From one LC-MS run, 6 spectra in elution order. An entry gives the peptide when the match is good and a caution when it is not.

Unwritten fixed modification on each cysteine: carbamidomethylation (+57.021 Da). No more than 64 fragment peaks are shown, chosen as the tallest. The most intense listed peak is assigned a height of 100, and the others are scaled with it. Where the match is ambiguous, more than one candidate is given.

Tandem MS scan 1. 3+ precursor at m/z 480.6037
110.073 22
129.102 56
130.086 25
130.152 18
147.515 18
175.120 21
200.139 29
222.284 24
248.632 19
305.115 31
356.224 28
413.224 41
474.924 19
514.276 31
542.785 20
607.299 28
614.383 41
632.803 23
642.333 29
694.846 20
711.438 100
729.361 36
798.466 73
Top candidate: RQQTQSPPKLEK
Estimated probability: 0.90
Mods: none; Molecular formula: C61H106N20O20; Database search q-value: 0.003; From protein: Fatty acid synthase (PSYICH_LOCUS15116, A0A9P0DBQ1); Taxon: Psylliodes chrysocephalus; Precursor neutral mass: 1438.789 Da; Residues whose order the peaks leave open: R1-Q3, P8-K12
Matched peaks: y5+ 614.383, y6+ 711.438, y6++ 356.224, y7+ 798.466, b3+ 413.224, b4+ 514.276, b5+ 642.333, b6+ 729.361, y1-H2O+ 129.102, y1-NH3+ 130.086, b4-H2O++ 248.632, prec-NH3+++ 474.924

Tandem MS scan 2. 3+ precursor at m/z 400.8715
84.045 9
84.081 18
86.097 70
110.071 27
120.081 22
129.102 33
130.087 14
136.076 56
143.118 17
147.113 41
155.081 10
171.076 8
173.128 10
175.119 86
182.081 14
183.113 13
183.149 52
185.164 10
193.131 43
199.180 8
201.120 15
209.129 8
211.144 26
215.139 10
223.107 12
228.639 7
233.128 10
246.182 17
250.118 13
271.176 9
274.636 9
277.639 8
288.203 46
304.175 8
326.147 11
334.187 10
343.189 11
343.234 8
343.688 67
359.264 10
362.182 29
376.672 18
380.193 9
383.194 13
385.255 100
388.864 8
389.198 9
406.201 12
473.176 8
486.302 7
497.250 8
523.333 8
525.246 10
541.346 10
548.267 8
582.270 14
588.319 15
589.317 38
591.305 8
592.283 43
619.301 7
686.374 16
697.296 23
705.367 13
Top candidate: ELHYGDTPLR
Estimated probability: 0.75
Precursor neutral mass: 1199.593 Da
Matched peaks: y1+ 175.119, y2+ 288.203, y3+ 385.255, y3++ 193.131, y4+ 486.302, b3+ 380.193, y2-NH3+ 271.176, b3-H2O+ 362.182, b4-H2O+ 525.246, b5-H2O+ 582.270, b6-H2O+ 697.296, a2+ 215.139, internal-PL-CO 183.149, internal-PL 211.144, internal-HYGD 473.176, imm E-H2O 84.045, imm L/I 86.097, imm H 110.071, imm Y 136.076

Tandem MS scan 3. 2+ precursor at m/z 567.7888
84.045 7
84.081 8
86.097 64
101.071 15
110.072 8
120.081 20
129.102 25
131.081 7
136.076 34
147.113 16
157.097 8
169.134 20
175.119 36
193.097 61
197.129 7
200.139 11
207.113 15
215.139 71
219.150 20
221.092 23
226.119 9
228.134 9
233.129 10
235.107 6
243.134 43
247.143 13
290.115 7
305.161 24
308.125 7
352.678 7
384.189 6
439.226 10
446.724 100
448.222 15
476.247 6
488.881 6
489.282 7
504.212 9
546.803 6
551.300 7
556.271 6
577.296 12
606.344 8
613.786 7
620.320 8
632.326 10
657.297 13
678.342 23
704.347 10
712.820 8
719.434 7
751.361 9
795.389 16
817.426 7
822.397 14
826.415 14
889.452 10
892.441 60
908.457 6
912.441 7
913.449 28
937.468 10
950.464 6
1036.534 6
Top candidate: IEPYENIEK
Estimated probability: 0.65
Precursor neutral mass: 1133.563 Da
Matched peaks: y1+ 147.113, y5+ 632.326, y6+ 795.389, y7+ 892.441, y7++ 446.724, b2+ 243.134, y1-H2O+ 129.102, a2+ 215.139, internal-PYEN 504.212, imm E-H2O 84.045, imm K-NH3 84.081, imm L/I 86.097, imm Y 136.076
Probably co-isolated: GYSFTTTAER/2 at m/z 566.77, with y1+ 175.119, b2+ 221.092, b3+ 308.125, y4+ 476.247, y5+ 577.296, y6+ 678.342, y8+ 912.441

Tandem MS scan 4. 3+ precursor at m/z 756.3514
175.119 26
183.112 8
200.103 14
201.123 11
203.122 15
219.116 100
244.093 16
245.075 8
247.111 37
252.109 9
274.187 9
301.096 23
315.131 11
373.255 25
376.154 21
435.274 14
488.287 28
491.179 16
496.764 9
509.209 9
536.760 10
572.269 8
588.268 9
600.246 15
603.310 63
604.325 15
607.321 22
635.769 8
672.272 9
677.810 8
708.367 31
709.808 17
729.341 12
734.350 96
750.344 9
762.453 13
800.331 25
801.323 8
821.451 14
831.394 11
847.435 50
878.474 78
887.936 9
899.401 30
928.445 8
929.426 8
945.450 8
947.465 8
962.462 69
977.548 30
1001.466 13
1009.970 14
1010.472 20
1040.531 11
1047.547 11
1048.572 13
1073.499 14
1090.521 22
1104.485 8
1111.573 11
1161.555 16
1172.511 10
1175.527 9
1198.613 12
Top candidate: no confident match
Precursor neutral mass: 2266.032 Da

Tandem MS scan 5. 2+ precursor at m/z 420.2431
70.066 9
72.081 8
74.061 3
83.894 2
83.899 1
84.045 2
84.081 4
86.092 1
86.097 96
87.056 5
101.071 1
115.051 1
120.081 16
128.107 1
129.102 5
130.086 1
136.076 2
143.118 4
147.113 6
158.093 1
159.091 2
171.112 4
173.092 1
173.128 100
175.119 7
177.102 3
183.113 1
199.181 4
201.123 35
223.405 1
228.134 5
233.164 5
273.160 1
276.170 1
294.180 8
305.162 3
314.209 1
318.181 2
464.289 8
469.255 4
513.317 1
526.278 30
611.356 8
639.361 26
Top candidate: SLLGFFR
Estimated probability: 0.50
Precursor neutral mass: 838.472 Da
Matched peaks: y1+ 175.119, y3+ 469.255, y4+ 526.278, y5+ 639.361, b2+ 201.123, b3+ 314.209, y1-NH3+ 158.093, y2-NH3+ 305.162, b2-H2O+ 183.113, a2+ 173.128, internal-LG-CO 143.118, internal-LG 171.112, internal-LGF 318.181, imm L/I 86.097, imm F 120.081

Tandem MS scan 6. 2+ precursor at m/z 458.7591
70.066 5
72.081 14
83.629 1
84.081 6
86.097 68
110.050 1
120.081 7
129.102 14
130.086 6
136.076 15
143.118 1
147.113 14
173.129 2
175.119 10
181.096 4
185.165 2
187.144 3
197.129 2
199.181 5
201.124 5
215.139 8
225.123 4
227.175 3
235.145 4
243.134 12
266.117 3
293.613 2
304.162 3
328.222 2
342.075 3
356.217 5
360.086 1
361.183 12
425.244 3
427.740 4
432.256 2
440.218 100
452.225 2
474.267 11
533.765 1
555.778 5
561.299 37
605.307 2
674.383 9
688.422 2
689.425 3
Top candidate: IELEREK
Estimated probability: 0.25
Other contenders: LELEERK (0.20); ELLEKER (0.10)
Precursor neutral mass: 915.504 Da
Matched peaks (first sequence): y1+ 147.113, y3+ 432.256, y4+ 561.299, y5+ 674.383, b2+ 243.134, b3+ 356.217, y1-H2O+ 129.102, y1-NH3+ 130.086, b2-H2O+ 225.123, a2+ 215.139, a3+ 328.222, imm K-NH3 84.081, imm L/I 86.097

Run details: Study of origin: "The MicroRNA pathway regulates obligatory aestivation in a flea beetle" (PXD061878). Sampled organism(s): Psylliodes chrysocephalus. Whole bodies of four females pooled, urea/thiourea extraction, chloroform/methanol precipitation, trypsin digestion in RapiGest, C18 StageTip cleanup; nano-LC reversed phase on Q Exactive HF, data-dependent top-10 HCD, label-free quantification in MaxQuant. Conditions of this sample: material: whole body, adult females (pool of 4). Cleaved with trypsin. Acquired with HCD fragmentation.